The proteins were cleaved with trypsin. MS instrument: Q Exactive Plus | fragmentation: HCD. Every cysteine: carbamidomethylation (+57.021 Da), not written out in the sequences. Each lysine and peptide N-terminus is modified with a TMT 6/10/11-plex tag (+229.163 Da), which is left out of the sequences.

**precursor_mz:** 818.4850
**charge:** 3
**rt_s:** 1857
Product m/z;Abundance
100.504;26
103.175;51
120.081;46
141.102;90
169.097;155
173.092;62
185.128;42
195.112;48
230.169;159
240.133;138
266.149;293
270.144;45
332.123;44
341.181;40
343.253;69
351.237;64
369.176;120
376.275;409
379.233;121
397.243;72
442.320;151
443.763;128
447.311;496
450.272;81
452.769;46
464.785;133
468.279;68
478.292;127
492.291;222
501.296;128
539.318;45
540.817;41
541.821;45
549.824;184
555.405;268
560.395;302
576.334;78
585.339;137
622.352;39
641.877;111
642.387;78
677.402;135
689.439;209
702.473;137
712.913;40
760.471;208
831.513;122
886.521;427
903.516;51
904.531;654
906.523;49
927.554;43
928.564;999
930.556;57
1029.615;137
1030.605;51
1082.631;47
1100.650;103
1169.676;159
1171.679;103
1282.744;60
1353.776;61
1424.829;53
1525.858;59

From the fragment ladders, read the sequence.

The precursor sits at m/z 818.4850 with charge 3+, so the neutral mass is 2452.433 Da.

Starting from water plus a proton (19.018), the y series reads from the C-terminus:
y1 376.275: +357.257 = K(+229.16)
y2 447.311: +71.036 = A
y3 560.395: +113.084 = L/I
y4 689.439: +129.044 = E
y5 760.471: +71.032 = A
y6 831.513: +71.042 = A
y7 928.564: +97.051 = P
y8 1029.615: +101.051 = T
y9 1100.650: +71.035 = A
y10 1171.679: +71.029 = A
Difference between MH+ and the last y ion: 1281.76 = an unassigned stretch

b ladder (N-terminus first), start = proton (1.007):
b1 343.253: +342.246 = L/I with the terminal +229.16
b2 442.320: +99.067 = V
b3 555.405: +113.085 = L/I
b4 702.473: +147.068 = F
b6 904.531: +202.058 = a gap consistent with A + M, or D + S
b? 1169.676: +265.145 = an unassigned stretch
b? 1282.744: +113.068 = L/I
b? 1353.776: +71.032 = A
b? 1424.829: +71.053 = A
b? 1525.858: +101.029 = T

Result: LVLF<202.058><265.145>LAATPAAELAK, incomplete where a mass is shown. Read L as L or I.

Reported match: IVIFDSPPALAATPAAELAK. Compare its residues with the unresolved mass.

202.058: DS, 202.059 by calculation
265.145: PPA, 265.143 by calculation
Its calculated mass is 2452.435 Da, and the precursor gives 2452.433.

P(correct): 0.99
Annotation:
928.56: y(7)+
904.53: b(6)+
447.31: y(2)+
886.52: b(6)-H2O+
376.28: y(1)+
560.40: y(3)+
266.15: PPA internal
555.41: b(3)+
689.44: y(4)+
760.47: y(5)+
1169.68: b(9)+
230.17: cleaved tag
169.10: PA internal
442.32: b(2)+
240.13: PAA internal
702.47: b(4)+
1029.62: y(8)+
464.79: y(7)++
831.51: y(6)+
379.23: PPAL internal
369.18: PAAE internal
1171.68: y(10)+
1100.65: y(9)+
141.10: PA-CO internal
450.27: PPALA internal
343.25: b(1)+
173.09: AT internal
1353.78: b(11)+
1282.74: b(10)+
1525.86: b(13)+
1424.83: b(12)+
195.11: PP internal
1082.63: y(9)-H2O+
120.08: imm F
541.82: y(9)-H2O++
270.14: ATP internal
185.13: AL internal
341.18: AATP internal